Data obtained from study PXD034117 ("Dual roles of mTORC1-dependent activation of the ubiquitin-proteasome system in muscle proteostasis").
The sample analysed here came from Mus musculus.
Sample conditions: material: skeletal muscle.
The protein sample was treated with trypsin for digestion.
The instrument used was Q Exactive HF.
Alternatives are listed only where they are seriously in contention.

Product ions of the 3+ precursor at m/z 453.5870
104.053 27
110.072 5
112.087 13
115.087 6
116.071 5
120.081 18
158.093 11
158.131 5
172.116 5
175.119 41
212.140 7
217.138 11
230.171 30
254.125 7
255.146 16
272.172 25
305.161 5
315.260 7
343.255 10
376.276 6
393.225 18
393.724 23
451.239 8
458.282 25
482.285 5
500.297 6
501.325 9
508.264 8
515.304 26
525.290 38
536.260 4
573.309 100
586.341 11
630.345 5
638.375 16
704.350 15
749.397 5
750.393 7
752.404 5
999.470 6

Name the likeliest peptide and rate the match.
[+229.1629]-LDDMINRPR (99%)

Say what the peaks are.
104.053 = immonium M, 112.087 = immonium R-NH3, 158.093 = y1-NH3, 175.119 = y1, 230.171 = tag ion, 255.146 = y2-NH3, 272.172 = y2, 315.260 = a1, 343.255 = b1, 393.724 = y6++, 451.239 = y7++, 458.282 = b2, 525.290 = y4-NH3, 573.309 = b3, 638.375 = y5-NH3, 704.350 = b4, 999.470 = y8-NH3